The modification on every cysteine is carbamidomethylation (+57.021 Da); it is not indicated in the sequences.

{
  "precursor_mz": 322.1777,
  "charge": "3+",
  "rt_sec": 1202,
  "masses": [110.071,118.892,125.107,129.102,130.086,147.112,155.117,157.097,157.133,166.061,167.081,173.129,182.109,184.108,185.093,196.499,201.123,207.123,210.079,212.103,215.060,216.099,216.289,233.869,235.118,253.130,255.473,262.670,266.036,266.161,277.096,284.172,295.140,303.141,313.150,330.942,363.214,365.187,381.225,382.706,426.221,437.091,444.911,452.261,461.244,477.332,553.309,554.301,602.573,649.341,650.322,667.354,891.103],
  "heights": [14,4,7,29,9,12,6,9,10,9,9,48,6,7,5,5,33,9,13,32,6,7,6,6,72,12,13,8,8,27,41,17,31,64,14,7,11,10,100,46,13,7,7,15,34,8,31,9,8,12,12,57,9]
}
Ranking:
* LSPNTAPHK, very high, 99%
Molecular formula: C42H69N13O13
Monoisotopic mass: 963.5138 Da
Error: -2.6 ppm
Species: Homo sapiens
Residues the ladder does not order: none
Peaks accounted for:
Imm-H 110.071
y1-H2O 129.102
y1-NH3 130.086
y1 147.112
SP-CO internal 157.097
SP-H2O internal 167.081
a2 173.129
PN-CO internal 184.108
SP internal 185.093
b2 201.123
PH-CO internal 207.123
PN internal 212.103
NT internal 216.099
PH internal 235.118
y7^3+ 255.473
y2-H2O 266.161
y2 284.172
PNT-H2O internal 295.140
PNT internal 313.150
y3-H2O 363.214
y3 381.225
y7^2+ 382.706
y8^2+ 426.221
y4 452.261
y5 553.309
y6-H2O 649.341
y6-NH3 650.322
y6 667.354

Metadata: Sample source (organism): Homo sapiens. Ions fragmented via HCD.